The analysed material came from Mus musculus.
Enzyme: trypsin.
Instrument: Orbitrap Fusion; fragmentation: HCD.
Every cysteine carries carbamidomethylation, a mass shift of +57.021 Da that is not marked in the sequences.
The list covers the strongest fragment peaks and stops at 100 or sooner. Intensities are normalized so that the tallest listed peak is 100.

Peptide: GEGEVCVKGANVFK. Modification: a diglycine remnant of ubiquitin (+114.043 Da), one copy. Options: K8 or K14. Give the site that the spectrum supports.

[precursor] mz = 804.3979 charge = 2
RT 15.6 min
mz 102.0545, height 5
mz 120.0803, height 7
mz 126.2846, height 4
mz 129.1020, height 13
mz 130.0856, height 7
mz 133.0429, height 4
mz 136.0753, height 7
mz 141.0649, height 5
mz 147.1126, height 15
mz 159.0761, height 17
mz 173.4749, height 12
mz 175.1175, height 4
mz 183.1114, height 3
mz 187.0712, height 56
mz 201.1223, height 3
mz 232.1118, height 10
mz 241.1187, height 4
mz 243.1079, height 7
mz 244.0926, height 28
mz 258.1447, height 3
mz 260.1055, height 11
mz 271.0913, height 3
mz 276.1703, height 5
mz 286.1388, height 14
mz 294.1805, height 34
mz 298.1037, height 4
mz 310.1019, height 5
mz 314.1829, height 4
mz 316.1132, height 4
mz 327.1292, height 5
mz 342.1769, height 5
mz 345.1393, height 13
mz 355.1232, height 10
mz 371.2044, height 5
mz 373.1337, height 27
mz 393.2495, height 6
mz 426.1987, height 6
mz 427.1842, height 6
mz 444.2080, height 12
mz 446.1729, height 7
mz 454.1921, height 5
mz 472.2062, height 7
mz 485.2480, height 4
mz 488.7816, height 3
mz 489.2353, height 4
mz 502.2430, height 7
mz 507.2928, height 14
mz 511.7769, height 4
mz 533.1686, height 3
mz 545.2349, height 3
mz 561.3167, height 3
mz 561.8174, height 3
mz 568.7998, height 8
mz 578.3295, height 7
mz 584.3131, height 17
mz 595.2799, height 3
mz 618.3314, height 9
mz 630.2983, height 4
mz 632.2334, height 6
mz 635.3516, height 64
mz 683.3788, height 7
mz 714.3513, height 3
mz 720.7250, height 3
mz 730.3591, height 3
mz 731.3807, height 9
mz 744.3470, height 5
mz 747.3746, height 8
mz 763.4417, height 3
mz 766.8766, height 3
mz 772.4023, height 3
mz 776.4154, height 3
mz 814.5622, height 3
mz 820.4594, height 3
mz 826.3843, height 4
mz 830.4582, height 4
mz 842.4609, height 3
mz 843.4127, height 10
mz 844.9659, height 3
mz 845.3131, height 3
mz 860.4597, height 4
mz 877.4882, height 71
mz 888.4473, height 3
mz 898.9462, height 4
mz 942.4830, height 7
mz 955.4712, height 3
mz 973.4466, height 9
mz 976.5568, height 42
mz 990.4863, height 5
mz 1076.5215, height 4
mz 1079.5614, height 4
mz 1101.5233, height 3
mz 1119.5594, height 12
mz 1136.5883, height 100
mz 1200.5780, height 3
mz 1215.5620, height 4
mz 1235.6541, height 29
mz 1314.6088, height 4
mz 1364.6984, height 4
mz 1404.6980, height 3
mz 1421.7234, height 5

The fragment evidence, y1 at 147.1126, y2 at 294.1805 and y6 at 635.3516, agrees with K8 but not with K14. The site of modification is K8; the peptide is GEGEVCVK[+114.0429]GANVFK.

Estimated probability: 99%
Ion assignments: [(1136.5883, "y9"), (877.4882, "y7"), (635.3516, "y6"), (187.0712, "b2"), (976.5568, "y8"), (294.1805, "y2"), (1235.6541, "y10"), (244.0926, "b3"), (373.1337, "b4"), (159.0761, "a2"), (147.1126, "y1"), (286.1388, "internal GEV"), (507.2928, "y4"), (129.1020, "y1-H2O"), (345.1393, "a4"), (444.2080, "a5"), (1119.5594, "y9-NH3"), (260.1055, "internal VC"), (232.1118, "internal VC-CO"), (355.1232, "b4-H2O"), (973.4466, "b8"), (618.3314, "y10^2"), (568.7998, "y9^2"), (472.2062, "b5"), (130.0856, "y1-NH3"), (446.1729, "internal GEVC"), (502.2430, "internal CVK[+114.0429]"), (578.3295, "y5"), (243.1079, "internal GAN"), (120.0803, "imm(F)"), (393.2495, "y3"), (632.2334, "b6"), (371.2044, "internal K[+114.0429]GA"), (342.1769, "internal GANV"), (1421.7234, "y12"), (102.0545, "imm(E)"), (454.1921, "b5-H2O"), (276.1703, "y2-H2O"), (485.2480, "internal K[+114.0429]GAN"), (860.4597, "y7-NH3"), (1314.6088, "b12"), (1364.6984, "y11"), (316.1132, "internal EGE"), (298.1037, "internal EGE-H2O"), (133.0429, "imm(C(cam))"), (766.8766, "y13-H2O^2"), (488.7816, "y8^2"), (1404.6980, "y12-NH3")]